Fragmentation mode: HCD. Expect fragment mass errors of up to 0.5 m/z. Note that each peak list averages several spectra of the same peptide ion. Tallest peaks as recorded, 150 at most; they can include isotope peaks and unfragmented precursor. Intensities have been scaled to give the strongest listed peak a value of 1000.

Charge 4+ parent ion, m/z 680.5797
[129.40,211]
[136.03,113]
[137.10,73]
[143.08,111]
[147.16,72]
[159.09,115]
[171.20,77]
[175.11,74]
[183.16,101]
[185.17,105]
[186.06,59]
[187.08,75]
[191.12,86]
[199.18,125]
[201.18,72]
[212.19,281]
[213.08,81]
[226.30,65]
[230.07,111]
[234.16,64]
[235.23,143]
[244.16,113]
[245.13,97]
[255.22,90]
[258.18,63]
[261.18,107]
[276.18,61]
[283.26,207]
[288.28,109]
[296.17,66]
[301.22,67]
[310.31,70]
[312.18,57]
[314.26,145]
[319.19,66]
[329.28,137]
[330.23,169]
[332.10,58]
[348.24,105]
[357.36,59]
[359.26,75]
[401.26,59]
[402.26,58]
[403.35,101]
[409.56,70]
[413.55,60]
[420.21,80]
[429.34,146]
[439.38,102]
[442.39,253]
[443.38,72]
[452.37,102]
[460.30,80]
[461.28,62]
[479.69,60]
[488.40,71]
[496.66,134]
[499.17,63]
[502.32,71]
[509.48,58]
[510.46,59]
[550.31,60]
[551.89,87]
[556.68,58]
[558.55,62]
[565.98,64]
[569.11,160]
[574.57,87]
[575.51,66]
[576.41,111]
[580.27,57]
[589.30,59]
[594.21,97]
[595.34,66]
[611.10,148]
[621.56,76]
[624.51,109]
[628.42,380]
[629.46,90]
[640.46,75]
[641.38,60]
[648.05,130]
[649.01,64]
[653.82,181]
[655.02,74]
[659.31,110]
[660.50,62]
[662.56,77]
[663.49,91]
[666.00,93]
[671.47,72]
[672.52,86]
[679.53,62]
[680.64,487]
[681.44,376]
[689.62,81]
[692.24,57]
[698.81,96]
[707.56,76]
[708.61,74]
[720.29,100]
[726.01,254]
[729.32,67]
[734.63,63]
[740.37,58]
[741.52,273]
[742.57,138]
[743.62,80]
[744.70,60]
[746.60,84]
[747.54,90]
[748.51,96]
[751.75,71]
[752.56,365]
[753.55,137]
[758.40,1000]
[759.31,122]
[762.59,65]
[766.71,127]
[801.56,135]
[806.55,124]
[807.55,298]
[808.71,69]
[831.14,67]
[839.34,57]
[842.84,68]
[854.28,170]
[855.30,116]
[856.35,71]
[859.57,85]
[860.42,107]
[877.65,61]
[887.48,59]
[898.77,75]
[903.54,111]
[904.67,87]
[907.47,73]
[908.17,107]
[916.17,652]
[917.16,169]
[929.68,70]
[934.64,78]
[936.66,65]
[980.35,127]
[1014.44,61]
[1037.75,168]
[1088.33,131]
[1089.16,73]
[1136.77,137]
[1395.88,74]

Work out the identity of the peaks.
175.11,y1
329.28,y3
442.39,y4
628.42,y5
741.52,y6
1395.88,y12
916.17,y16++
980.35,y17++
1088.33,y19++
726.01,y19+++
1136.77,y20++
758.40,y20+++
143.08,b2
230.07,b3
301.22,b4
594.21,b12++
255.22,y2-NH3
212.19,b3-H2O
283.26,b4-H2O
1037.75,y18++ or b20-H2O++
159.09,immonium W
443.38,y4 M+1
629.46,y5 M+1
742.57,y6 M+1

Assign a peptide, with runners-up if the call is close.
1) AASAFPTDKPNSHNSSDNHLWLGPR: 99%